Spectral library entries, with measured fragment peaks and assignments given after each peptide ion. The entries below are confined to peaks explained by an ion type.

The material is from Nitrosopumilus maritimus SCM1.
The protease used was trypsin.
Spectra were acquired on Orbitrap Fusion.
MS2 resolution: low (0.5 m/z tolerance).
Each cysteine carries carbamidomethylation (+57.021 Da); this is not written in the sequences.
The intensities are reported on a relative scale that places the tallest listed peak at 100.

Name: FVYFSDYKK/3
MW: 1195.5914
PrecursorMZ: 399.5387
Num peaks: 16
120.1 100 imm. F
129.2 38 y1-H2O
136.1 64 imm. Y
147.1 14 y1
219.2 29 a2
229.2 4 b2-H2O
247.2 6 b2
258.2 5 y2-NH3
275.3 11 y2
438.3 12 y3
439.3 4 y3 isotope
553.3 3 y4
640.4 17 y5
641.4 8 y5 isotope
787.5 16 y6
788.5 8 y6 isotope
Reliability: 0.99

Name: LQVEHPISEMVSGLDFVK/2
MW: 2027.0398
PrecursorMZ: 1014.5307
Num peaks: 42
147.1 7 y1
242.2 21 b2
246.2 8 y2
341.3 10 b3
393.4 17 y3
470.3 9 b4
508.3 9 y4
579.4 18 a5
607.4 46 b5
608.4 6 b5 isotope
678.5 7 y6
704.4 5 b6
711.4 5 y13 2+
760.9 5 b14 2+
765.5 10 y7
766.4 6 y7 isotope
770.9 10 y14-H2O 2+
779.9 19 y14 2+
817.5 9 b7
818.4 13 b15 2+
844.5 6 y15 2+
864.6 5 y8
894.0 9 y16 2+
995.6 7 y9
1033.6 6 b9
1164.7 10 b10
1211.7 14 y11
1212.7 6 y11 isotope
1263.7 20 b11
1264.7 5 b11 isotope
1324.7 6 y12
1407.8 4 b13
1421.8 100 y13
1520.8 6 b14
1558.9 13 y14
1559.9 10 y14 isotope
1635.9 11 b15
1636.9 6 b15 isotope
1687.9 8 y15
1688.8 4 y15 isotope
1782.9 5 b16
1787.0 5 y16
Reliability: 0.99

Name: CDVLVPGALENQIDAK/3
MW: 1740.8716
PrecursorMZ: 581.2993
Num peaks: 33
147.1 24 y1
218.1 35 y2
276.2 34 b2
333.2 47 y3
347.1 12 a3
375.1 100 b3
376.2 15 b3 isotope
429.3 14 y4-NH3
446.3 29 y4
460.2 15 a4
488.3 99 b4
489.2 18 b4 isotope
557.3 13 y5-NH3
559.3 20 a5
569.4 15 b5-H2O or y11-H2O 2+
574.3 15 y5
578.4 45 y11 2+
587.4 74 b5
588.3 14 b5 isotope
688.4 90 y6
689.4 23 y6 isotope
713.4 17 a7
741.4 25 b7
799.5 26 y7-H2O
800.5 14 y7-H2O isotope
812.4 45 b8
813.4 16 b8 isotope
817.5 100 y7
818.4 35 y7 isotope
930.5 21 y8
931.5 13 y8 isotope
1058.6 27 y10
1059.6 13 y10 isotope
Reliability: 0.99

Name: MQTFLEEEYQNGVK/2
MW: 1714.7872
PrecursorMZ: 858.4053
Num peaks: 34
136.1 19 imm. Y
147.2 18 y1
229.1 21 y2-NH3
243.1 32 b2-NH3
260.2 81 b2
303.3 12 y3
343.2 37 b3-H2O
361.2 51 b3
362.2 14 b3 isotope
417.3 23 y4
490.2 19 b4-H2O
528.3 14 y5-NH3
545.3 19 y5
708.4 34 y6
709.4 13 y6 isotope
750.3 12 b6
837.5 28 y7
838.5 12 y7 isotope
861.5 21 b7-H2O
862.3 14 b7-H2O isotope
966.5 55 y8
967.5 17 y8 isotope
1077.5 22 y9-H2O
1095.5 100 y9
1096.6 33 y9 isotope
1208.6 97 y10
1209.6 63 y10 isotope
1338.7 15 y11-NH3
1355.7 56 y11
1356.7 26 y11 isotope
1438.8 12 y12-H2O
1439.7 12 y12-H2O isotope
1456.8 85 y12
1457.8 43 y12 isotope
Reliability: 0.99

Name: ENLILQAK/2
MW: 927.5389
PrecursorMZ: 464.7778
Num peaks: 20
102.2 10 a1
129.2 25 y1-H2O
147.2 15 y1
216.1 6 a2
218.2 28 y2
226.2 27 b2-H2O
244.2 35 b2
328.3 15 y3-H2O
329.3 21 a3 or y3-NH3
339.2 22 b3-H2O
346.3 18 y3
357.2 11 b3
452.3 7 b4-H2O
459.4 100 y4
460.4 24 y4 isotope
572.4 50 y5
573.4 18 y5 isotope
683.4 6 a6
685.5 22 y6
686.5 11 y6 isotope
Reliability: 0.99

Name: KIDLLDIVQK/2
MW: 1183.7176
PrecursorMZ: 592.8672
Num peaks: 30
129.1 100 y1-H2O
147.1 22 y1
214.2 8 a2
224.2 8 b2-H2O
242.2 16 b2
257.1 17 y2-H2O
275.2 31 y2
339.1 9 b3-H2O
357.2 21 b3
358.1 7 b3 isotope
374.3 15 y3
442.3 8 a4
453.3 7 b4-NH3
487.3 24 y4
555.4 11 a5
602.4 22 y5
698.4 25 b6
699.4 9 b6 isotope
715.4 27 y6
716.5 7 y6 isotope
811.6 26 b7
812.6 14 b7 isotope
828.5 14 y7
910.6 26 b8
911.7 15 b8 isotope
943.6 72 y8
944.6 45 y8 isotope
1038.7 12 b9
1056.7 43 y9
1057.7 27 y9 isotope
Reliability: 0.99